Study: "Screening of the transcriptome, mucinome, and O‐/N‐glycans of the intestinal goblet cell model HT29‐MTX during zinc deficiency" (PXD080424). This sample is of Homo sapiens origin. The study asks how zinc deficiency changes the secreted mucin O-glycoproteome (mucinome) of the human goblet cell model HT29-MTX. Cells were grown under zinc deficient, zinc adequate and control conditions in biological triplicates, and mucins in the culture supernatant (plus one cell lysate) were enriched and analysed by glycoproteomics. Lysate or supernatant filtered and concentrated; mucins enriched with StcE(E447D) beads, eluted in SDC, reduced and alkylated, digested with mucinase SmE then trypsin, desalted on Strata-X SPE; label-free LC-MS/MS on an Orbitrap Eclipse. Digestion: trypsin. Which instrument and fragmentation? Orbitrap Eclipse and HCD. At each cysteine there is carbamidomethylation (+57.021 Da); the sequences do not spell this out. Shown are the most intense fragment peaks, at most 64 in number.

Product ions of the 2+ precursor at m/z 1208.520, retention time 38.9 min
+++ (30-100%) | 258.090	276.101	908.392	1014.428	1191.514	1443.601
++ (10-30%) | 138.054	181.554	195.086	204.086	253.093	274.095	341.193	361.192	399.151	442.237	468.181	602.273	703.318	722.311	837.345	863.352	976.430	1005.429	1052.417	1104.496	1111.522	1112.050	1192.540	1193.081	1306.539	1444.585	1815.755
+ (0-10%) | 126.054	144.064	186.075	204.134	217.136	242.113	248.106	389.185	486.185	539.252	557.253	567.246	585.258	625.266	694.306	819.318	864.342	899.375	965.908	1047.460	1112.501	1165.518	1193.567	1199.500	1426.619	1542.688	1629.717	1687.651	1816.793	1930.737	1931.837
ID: GSMIPN(deam)GESVHDSGAICTCTHGK
Certainty: almost certain, 99%
Matched intensity: 67%
Bonds covered: 18 of 22
Source protein: Mucin-5AC (MUC5AC, P98088)
Location: 767-789
Protein's organism: Homo sapiens
Observed mass: 2415.025 Da
Order not fixed by the main ion series: G1-M3, G7-E8, G22-K23
Labelled peaks: [(195.09, "internal-HG"), (204.13, "y2"), (248.11, "a3"), (253.09, "internal-HD"), (258.09, "b3-H2O"), (276.10, "b3"), (341.19, "y3"), (361.19, "a4"), (389.19, "b4"), (399.15, "internal-PN(deam)GE"), (442.24, "y4"), (486.19, "internal-PN(deam)GES"), (602.27, "y5"), (703.32, "y6"), (722.31, "y13²⁺"), (863.35, "y7"), (899.38, "b18-NH3²⁺"), (908.39, "y17²⁺"), (965.91, "y18²⁺"), (976.43, "y8"), (1005.43, "y19-H2O²⁺"), (1014.43, "y19²⁺"), (1047.46, "y9"), (1104.50, "y10"), (1191.51, "y11"), (1199.50, "precursor-H2O²⁺"), (1306.54, "y12"), (1443.60, "y13"), (1542.69, "y14"), (1629.72, "y15"), (1815.76, "y17")]